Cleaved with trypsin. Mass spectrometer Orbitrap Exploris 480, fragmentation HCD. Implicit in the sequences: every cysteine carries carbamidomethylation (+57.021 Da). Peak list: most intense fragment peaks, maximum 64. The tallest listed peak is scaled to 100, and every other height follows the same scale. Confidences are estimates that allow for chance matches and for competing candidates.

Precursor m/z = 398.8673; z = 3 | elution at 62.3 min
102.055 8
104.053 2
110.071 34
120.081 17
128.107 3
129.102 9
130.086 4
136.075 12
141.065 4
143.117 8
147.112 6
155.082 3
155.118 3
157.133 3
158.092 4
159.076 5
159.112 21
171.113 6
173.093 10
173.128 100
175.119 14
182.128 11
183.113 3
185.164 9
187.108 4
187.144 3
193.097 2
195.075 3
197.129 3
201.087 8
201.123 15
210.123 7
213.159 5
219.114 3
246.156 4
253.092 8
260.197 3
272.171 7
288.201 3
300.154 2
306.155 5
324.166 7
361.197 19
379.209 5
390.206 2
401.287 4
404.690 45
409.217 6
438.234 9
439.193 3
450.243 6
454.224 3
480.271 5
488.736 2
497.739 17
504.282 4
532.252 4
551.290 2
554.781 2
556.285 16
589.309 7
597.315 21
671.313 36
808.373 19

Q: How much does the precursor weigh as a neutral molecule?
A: (m/z − 1.00728) × 3 = 1193.580 Da.

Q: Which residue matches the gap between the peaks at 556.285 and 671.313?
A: Measured gap 115.028 versus residue mass 115.027: a match to aspartate (D).

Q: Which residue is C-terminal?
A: Arginine, written R.

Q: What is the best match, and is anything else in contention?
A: SLSVHDFYAR
How sure: confident
Could also be: none found

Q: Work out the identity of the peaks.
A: 110.071 -> Imm-H, 120.081 -> Imm-F, 136.075 -> Imm-Y, 158.092 -> y1-NH3, 159.112 -> int. SV-CO, 173.128 -> a2, 175.119 -> y1, 183.113 -> b2-H2O, 187.108 -> int. SV, 201.123 -> b2, 246.156 -> y2, 253.092 -> int. HD, 306.155 -> int. SVH-H2O, 324.166 -> int. SVH, 404.690 -> y6(2+), 409.217 -> y3, 439.193 -> int. SVHD, 454.224 -> y7(2+), 488.736 -> y8-H2O(2+), 497.739 -> y8(2+), 556.285 -> y4, 671.313 -> y5, 808.373 -> y6

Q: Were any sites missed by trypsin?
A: The peptide contains none.

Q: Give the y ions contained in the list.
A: y1, y2, y3, y4, y5, y6, y7 and y8.